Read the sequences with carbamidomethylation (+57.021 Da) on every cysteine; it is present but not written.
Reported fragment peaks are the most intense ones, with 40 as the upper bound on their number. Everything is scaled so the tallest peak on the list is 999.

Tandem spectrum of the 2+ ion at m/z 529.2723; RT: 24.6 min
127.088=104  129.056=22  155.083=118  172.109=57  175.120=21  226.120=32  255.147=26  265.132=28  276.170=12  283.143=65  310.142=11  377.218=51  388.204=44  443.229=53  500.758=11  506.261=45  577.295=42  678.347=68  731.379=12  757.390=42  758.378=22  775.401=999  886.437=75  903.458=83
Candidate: GPQPTAETTR
Confidence: very high
Alternatives: none close
Formula: C43H72N14O17 | Explained intensity: 95% | From protein: Beta-arrestin-1 (ARRB1, P49407) | Taxon: Homo sapiens | Precursor neutral mass: 1056.530 Da
Interpreted peaks:
127.088=104 [a2]  129.056=22 [?]  155.083=118 [b2]  172.109=57 [?]  175.120=21 [y1]  226.120=32 [internal-PQ]  255.147=26 [a3]  265.132=28 [b3-H2O]  276.170=12 [y2]  283.143=65 [b3]  310.142=11 [?]  377.218=51 [y3]  388.204=44 [y7++]  443.229=53 [y8-H2O++]  500.758=11 [y9++]  506.261=45 [y4]  577.295=42 [y5]  678.347=68 [y6]  731.379=12 [?]  757.390=42 [y7-H2O]  758.378=22 [y7-NH3]  775.401=999 [y7]  886.437=75 [y8-NH3]  903.458=83 [y8]

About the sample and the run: This sample is of Homo sapiens origin. The spectra were recorded with HCD fragmentation.